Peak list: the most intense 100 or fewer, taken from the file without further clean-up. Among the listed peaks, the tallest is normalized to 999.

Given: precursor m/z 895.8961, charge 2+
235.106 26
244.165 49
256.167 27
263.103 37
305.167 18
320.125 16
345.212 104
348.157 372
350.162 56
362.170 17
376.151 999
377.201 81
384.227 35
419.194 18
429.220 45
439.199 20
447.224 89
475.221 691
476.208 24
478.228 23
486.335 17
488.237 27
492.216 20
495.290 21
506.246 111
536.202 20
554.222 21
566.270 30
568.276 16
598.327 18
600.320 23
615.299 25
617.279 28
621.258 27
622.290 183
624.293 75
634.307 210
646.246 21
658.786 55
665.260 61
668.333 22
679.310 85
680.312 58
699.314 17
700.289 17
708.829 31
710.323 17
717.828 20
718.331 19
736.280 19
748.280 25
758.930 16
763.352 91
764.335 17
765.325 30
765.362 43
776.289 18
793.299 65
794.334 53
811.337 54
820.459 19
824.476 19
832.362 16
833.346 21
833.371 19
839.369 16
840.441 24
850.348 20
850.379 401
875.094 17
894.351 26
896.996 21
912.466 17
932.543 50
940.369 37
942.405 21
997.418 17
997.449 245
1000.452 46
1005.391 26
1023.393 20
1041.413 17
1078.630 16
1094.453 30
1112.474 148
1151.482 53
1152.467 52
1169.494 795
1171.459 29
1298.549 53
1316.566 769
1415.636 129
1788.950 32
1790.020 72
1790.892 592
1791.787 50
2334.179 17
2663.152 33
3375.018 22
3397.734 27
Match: [+42.0106]-ADFVFGDFSEQETEK
Confidence: 0.99
Mods: acetylation on the N-terminus
Calculated mass: 1789.7683 Da
Precursor mass error: +5.2 ppm
Backbone bonds with an ion: 11 of 14
Residues whose order the peaks leave open: D2-F3, T13-K15
Fragment assignments: 235.106: FS internal; 263.103: DF internal; 320.125: FGD internal; 348.157: a(3); 362.170: DFV internal; 376.151: b(3); 377.201: y(3); 419.194: VFGD internal; 447.224: a(4); 475.221: b(4); 488.237: y(4)-H2O; 506.246: y(4); 617.279: y(5)-NH3; 622.290: b(5); 634.307: y(5); 658.786: y(11)++; 679.310: b(6); 680.312: b(6) 13C; 699.314: y(12)-H2O++; 763.352: y(6); 794.334: b(7); 832.362: y(7)-H2O; 833.346: y(7)-NH3; 839.369: y(14)++; 850.379: y(7); 997.449: y(8); 1112.474: y(9); 1151.482: y(10)-H2O; 1152.467: y(10)-NH3; 1169.494: y(10); 1298.549: y(11)-H2O; 1316.566: y(11); 1415.636: y(12)
Probably mixed in: AAIAGGTTTILDFVIPTK [z=2] - 256.167: b(3); 345.212: y(3); 384.227: b(5); 932.543: y(8)

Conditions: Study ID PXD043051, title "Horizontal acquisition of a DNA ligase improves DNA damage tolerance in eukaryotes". Species of origin: Adineta vaga. Conditions of this sample: material: whole animal soluble protein extract. Enzyme used for proteolysis: trypsin. The spectra were recorded on timsTOF Pro.